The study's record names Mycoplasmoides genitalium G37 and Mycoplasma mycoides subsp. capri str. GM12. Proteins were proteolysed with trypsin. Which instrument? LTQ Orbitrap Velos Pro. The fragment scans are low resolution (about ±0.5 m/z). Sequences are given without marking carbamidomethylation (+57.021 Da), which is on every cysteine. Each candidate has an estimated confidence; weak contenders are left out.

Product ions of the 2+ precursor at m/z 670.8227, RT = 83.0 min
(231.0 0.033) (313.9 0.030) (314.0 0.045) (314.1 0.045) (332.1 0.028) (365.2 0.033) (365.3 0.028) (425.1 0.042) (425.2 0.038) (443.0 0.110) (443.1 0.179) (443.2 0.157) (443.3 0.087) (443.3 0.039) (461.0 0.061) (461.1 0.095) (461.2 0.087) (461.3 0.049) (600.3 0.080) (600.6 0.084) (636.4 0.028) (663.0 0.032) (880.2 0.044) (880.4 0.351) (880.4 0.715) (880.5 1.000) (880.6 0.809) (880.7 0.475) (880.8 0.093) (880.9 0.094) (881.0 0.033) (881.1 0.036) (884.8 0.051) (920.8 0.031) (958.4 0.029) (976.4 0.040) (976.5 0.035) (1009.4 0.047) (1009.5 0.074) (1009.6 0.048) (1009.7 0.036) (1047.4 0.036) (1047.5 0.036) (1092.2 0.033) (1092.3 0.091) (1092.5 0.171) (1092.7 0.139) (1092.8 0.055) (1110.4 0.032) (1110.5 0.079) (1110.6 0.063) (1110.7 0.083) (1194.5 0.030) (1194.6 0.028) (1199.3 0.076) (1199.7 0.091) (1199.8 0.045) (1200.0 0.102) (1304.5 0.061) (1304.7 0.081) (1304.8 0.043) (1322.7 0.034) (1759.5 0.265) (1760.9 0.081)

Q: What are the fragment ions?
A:
365.2 → y3
636.4 → y6
880.5 → y8
1009.5 → y9
1110.7 → y10
231.0 → b2
332.1 → b3
461.1 → b4
976.4 → b9
1047.5 → b10
1194.5 → b11
1092.5 → y10-H2O
314.1 → b3-H2O
443.1 → b4-H2O
958.4 → b9-H2O

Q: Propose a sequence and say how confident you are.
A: DDTEPFSALAFK
P(correct): 0.99

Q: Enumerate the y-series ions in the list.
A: y3, y6, y8, y9 and y10.